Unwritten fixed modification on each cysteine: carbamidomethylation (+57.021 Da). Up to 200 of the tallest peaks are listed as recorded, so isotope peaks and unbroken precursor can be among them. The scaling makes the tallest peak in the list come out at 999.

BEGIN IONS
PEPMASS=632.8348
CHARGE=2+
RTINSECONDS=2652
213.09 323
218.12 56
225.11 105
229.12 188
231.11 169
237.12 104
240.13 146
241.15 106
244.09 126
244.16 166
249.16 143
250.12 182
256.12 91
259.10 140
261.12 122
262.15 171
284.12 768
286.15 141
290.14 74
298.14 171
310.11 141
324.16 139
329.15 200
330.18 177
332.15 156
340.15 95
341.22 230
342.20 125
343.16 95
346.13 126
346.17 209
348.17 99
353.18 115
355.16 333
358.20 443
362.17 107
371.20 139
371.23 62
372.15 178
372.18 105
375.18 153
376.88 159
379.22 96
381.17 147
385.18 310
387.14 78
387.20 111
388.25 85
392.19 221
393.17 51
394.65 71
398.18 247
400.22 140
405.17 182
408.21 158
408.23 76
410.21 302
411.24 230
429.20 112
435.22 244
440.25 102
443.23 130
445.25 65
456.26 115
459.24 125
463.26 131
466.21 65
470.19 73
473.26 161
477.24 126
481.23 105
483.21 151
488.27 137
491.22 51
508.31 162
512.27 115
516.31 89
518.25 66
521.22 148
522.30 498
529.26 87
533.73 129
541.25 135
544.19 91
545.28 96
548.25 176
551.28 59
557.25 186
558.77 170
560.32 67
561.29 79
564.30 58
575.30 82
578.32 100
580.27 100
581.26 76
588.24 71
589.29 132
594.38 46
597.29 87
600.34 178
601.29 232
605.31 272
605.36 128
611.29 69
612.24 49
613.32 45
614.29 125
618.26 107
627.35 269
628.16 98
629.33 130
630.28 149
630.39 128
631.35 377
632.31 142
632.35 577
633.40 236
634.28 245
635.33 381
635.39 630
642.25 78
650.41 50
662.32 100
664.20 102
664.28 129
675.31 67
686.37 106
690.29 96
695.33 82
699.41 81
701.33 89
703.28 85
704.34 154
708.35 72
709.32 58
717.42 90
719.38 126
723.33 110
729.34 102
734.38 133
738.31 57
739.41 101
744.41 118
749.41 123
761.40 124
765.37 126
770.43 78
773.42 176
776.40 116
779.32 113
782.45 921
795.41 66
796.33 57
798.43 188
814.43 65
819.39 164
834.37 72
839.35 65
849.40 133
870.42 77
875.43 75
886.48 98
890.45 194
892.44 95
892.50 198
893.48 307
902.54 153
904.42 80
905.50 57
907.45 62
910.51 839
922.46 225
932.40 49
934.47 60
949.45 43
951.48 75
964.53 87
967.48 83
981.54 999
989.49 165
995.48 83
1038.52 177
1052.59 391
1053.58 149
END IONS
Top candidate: DPAAQFIIAYR
Posterior probability: 99%
Mods: none
Formula: C59H89N15O16
Theoretical neutral mass: 1263.6612 Da
Intensity explained: 24%
Bonds covered: 6 of 10
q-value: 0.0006
Order taken from the database: D1-P2, I8-R11
Peaks accounted for: {"213.09": "b2", "240.13": "internal-PAA", "256.12": "a3", "284.12": "b3", "355.16": "b4", "392.19": "y3-17", "483.21": "b5", "522.30": "y4", "630.28": "b6", "635.39": "y5", "782.45": "y6", "893.48": "y7-17", "910.51": "y7", "964.53": "y8-17", "981.54": "y8", "1052.59": "y9"}

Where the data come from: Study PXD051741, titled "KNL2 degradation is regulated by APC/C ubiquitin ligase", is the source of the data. Sample source (organism): Arabidopsis thaliana. Sample details: extract: IgG bead affinity purification, in-gel tryptic digest. Proteins were proteolysed with trypsin. Acquisition instrument: maXis.